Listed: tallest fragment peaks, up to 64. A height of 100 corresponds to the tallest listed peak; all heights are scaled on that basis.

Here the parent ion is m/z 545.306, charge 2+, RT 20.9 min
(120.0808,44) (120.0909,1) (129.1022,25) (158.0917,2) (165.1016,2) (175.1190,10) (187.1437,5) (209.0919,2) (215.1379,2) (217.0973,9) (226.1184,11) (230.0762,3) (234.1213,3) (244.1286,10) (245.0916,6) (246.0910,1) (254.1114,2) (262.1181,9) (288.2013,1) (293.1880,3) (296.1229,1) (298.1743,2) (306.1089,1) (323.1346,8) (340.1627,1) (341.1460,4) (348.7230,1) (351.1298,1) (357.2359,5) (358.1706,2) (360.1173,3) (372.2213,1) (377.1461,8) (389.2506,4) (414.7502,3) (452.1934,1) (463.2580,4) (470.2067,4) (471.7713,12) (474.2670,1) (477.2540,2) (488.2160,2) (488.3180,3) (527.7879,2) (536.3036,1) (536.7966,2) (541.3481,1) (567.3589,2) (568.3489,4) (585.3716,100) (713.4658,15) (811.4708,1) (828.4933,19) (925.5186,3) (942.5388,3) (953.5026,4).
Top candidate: FNDKPVTLR (99%)
Elemental formula: C49H80N14O14
Monoisotopic mass: 1088.5978 Da
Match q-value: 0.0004
Protein: Phosphoenolpyruvate-dependent phosphotransferase system (ptsP, P37177)
Fragment assignments: [(120.08, "immonium F"), (158.09, "y1-NH3"), (175.12, "y1"), (187.14, "int(TL-CO)"), (215.14, "int(TL)"), (230.08, "int(ND)"), (234.12, "a2"), (244.13, "int(DK)"), (245.09, "b2-NH3"), (262.12, "b2"), (288.20, "y2"), (293.19, "y5^2"), (298.17, "int(PVT)"), (348.72, "y6-NH3^2"), (357.24, "y6^2"), (358.17, "int(NDK)"), (360.12, "b3-NH3"), (372.22, "y3-NH3"), (377.15, "b3"), (389.25, "y3"), (414.75, "y7^2"), (463.26, "y8-NH3^2"), (471.77, "y8^2"), (488.22, "b4-NH3"), (488.32, "y4"), (536.30, "prec-H2O^2"), (536.80, "prec-NH3^2"), (567.36, "y5-H2O"), (568.35, "y5-NH3"), (585.37, "y5"), (713.47, "y6"), (811.47, "y7-NH3"), (828.49, "y7"), (942.54, "y8")]

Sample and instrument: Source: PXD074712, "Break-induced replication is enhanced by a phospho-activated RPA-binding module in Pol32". Organisms in this study: Escherichia coli and Saccharomyces cerevisiae. Experimental condition: material: recombinant Trx-Pol32 RBM (aa 248-264) fusion protein expressed in E. coli; treatment: in vitro kinase reaction with TAP-tagged Cdc5. The digest was prepared with trypsin. The instrument in this experiment was Orbitrap Exploris 480; ions were fragmented by HCD.